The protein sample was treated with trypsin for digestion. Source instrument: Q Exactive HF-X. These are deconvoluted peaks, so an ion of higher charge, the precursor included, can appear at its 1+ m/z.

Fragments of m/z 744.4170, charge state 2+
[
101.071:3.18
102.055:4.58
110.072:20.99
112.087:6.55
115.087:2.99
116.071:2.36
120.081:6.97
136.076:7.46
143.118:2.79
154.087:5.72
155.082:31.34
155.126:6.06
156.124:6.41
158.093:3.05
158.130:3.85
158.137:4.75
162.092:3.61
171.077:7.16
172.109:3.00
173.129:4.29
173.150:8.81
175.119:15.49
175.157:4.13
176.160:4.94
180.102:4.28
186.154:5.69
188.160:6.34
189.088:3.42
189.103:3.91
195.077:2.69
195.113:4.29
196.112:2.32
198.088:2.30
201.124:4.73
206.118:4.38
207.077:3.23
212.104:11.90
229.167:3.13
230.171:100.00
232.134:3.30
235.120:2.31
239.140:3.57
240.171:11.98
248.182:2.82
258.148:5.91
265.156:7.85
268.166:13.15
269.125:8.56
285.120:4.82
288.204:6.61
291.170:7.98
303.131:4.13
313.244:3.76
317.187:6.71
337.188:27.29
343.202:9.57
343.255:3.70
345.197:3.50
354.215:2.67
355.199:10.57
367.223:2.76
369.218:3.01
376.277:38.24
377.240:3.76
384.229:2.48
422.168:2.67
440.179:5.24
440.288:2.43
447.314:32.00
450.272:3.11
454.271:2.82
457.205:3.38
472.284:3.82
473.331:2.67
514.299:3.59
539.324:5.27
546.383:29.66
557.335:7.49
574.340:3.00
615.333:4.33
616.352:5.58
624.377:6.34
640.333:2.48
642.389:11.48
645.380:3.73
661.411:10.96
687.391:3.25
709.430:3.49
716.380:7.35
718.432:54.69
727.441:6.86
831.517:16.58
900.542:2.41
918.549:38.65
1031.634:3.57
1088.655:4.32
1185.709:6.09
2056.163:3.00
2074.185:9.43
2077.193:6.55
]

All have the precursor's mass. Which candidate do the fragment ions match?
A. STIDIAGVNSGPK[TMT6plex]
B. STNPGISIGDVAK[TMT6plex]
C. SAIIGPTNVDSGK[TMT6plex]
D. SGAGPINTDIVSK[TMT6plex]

B, that is, STNPGISIGDVAK[TMT6plex]. Matching the b and y ions to the spectrum gives 3 for A, 13 for B, 2 for C and 1 for D.

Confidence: secure, 99%
Peak labels:
b2-H2O: 171.08
b2: 189.09
cleaved tag: 230.17
int(PGI): 268.17
int(NPG): 269.13
b3-H2O: 285.12
b3: 303.13
int(PGIS): 355.20
y1: 376.28
b5-NH3: 440.18
y2: 447.31
b5: 457.21
y3: 546.38
y4: 661.41
y5: 718.43
y6: 831.52
y7-H2O: 900.54
y7: 918.55
y8: 1031.63
y9: 1088.66
y10: 1185.71